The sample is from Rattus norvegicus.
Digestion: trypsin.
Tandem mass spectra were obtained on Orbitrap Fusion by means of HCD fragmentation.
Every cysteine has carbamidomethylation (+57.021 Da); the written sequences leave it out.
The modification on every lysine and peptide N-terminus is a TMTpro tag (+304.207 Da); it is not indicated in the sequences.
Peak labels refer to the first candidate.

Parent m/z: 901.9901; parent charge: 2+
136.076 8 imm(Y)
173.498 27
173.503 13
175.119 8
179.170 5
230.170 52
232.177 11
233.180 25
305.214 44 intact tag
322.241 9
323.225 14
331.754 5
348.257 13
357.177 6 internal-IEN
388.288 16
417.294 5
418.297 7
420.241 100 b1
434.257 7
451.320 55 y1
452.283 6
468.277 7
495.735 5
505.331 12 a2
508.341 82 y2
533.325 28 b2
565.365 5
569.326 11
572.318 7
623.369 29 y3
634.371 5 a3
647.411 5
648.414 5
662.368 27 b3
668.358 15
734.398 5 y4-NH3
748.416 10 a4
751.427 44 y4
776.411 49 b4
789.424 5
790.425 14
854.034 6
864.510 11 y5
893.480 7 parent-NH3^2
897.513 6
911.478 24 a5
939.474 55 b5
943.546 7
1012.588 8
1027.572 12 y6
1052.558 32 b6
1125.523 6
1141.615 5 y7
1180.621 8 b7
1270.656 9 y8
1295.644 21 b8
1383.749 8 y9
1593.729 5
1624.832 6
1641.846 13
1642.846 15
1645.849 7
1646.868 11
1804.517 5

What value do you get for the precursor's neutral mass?
In daltons, 1801.966, from (m/z − 1.00728) × 2.

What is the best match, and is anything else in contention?
DIENYIQDGK
Match confidence: confident